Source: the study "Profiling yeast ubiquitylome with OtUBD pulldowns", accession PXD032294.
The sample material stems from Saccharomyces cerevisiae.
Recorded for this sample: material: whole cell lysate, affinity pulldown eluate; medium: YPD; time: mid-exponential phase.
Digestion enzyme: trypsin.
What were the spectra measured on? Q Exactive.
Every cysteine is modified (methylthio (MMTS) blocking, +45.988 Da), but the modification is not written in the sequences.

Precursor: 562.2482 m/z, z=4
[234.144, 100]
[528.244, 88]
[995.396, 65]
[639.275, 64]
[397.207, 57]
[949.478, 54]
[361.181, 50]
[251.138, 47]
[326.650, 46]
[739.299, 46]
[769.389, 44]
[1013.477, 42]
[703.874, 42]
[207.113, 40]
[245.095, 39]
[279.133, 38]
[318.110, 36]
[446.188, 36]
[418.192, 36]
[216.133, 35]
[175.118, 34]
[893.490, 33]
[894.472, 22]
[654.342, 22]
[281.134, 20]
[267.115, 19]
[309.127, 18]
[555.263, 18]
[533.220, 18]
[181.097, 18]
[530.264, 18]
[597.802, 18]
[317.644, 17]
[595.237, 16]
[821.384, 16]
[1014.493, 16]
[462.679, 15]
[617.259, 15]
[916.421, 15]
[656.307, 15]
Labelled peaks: 234.14 = y2 +SK, 397.21 = y3 +Y, 528.24 = y4 +M, 656.31 = y5 +Q, 769.39 = y6 +L, 916.42 = y7 +M(ox), 1013.48 = y8 +P, 309.13 = b4, 446.19 = b5 +H, 533.22 = b6 +S, 267.12 = b6++, 462.68 = b9++ +FED, 995.40 = b10 +A, 617.26 = b12++ +HT, 739.30 = b14++ +PM(ox), 216.13 = y2-H2O, 639.28 = y5-NH3, 949.48 = y8-CH4SO, 281.13 = a4, 418.19 = a5, 245.10 = internal PM(ox)
Proposed peptide: GGGHHSFEDAHTPM(ox)LQMYSK, firm
Calculated mass: 2244.9681 Da
Matched intensity: 61%
Backbone bonds with an ion: 12 of 19
Protein's organism: Saccharomyces cerevisiae